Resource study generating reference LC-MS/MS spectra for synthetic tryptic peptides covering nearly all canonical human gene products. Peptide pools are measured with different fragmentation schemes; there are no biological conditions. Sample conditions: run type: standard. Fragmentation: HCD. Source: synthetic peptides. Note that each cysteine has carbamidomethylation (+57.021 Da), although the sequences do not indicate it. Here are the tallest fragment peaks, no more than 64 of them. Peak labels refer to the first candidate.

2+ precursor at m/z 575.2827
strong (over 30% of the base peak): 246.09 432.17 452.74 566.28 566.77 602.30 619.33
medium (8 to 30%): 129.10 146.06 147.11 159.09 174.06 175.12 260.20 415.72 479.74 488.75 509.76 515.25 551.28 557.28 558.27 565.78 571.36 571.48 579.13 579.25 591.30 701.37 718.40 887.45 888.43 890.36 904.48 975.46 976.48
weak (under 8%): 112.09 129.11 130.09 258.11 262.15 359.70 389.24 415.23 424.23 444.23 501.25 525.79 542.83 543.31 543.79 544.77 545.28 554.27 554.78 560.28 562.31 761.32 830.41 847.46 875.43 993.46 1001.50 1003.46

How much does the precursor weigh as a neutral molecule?
Neutral mass = 2 × (m/z − 1.00728) = 1148.551 Da.

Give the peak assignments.
112.09: imm. R-NH3, 129.11: imm. R, 159.09: imm. W, 175.12: y1, 246.09: b2, 262.15: y2, 359.70: y7²⁺, 432.17: b3, 444.23: y8-NH3²⁺, 452.74: y8²⁺, 501.25: y9-NH3²⁺, 509.76: y9²⁺, 545.28: y5-NH3, 562.31: y5, 566.28: parent-H2O²⁺, 566.77: parent-NH3²⁺, 602.30: y6-NH3, 619.33: y6, 701.37: y7-NH3, 718.40: y7, 887.45: y8-NH3, 904.48: y8, 1001.50: y9-NH3

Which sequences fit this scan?
* MNWVGGSRSR	0.99

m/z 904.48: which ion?
The peak at m/z 904.48 is y8: the last 8 residues (WVGGSRSR), charge 1+.

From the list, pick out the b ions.
b2 and b3.

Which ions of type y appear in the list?
y1, y2, y5, y6, y7, y8 and y9.